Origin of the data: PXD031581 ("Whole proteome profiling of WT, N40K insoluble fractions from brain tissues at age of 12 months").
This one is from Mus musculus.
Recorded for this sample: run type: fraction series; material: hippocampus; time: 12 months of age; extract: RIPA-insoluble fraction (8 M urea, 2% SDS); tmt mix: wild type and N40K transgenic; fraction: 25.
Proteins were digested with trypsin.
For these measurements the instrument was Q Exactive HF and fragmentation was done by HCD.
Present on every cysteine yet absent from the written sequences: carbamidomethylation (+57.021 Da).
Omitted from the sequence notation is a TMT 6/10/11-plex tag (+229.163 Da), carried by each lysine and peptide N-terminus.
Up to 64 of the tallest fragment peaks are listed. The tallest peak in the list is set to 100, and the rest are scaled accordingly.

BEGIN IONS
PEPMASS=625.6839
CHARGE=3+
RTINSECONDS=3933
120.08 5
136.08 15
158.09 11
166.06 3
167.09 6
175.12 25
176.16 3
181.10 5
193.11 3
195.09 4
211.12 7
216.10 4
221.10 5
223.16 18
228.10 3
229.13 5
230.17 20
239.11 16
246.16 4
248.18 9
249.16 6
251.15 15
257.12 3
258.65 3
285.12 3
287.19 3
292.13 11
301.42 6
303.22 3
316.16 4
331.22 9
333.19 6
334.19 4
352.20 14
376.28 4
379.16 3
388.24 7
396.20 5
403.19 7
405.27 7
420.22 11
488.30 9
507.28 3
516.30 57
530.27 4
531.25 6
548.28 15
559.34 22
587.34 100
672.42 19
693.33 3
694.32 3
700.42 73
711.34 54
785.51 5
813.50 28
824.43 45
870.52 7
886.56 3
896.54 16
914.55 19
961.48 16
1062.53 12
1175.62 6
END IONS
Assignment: TGQALLTHLYQSSAR
How sure: high, 99%
Molecular formula: C79[13C]4H136N23[15N]O25; Explained intensity: 89%; From protein: ELAV-like protein 3 (Elavl3, Q60900); Location: 210-224; Taxon: Mus musculus; Neutral mass: 1874.030 Da
Fragment assignments: 136.08: Y immonium, 158.09: y1-17, 175.12: y1, 211.12: int. TH-28, 216.10: int. QS, 221.10: int. TH-18, 223.16: int. HL-28, 229.13: y2-17, 230.17: cleaved tag, 239.11: int. TH, 246.16: y2, 251.15: int. HL, 257.12: int. GQA, 292.13: int. YQ, 303.22: a1, 316.16: y3-17, 331.22: b1, 333.19: y3, 334.19: int. LTH-18, 352.20: int. LTH, 379.16: int. YQS, 388.24: b2, 403.19: y4-17, 420.22: y4, 488.30: a3, 516.30: b3, 530.27: y5-18, 531.25: y5-17, 548.28: y5, 559.34: a4, 587.34: b4, 672.42: a5, 693.33: y6-18, 694.32: y6-17, 700.42: b5, 711.34: y6, 785.51: a6, 813.50: b6, 824.43: y7, 886.56: a7, 896.54: b7-18, 914.55: b7, 961.48: y8, 1062.53: y9, 1175.62: y10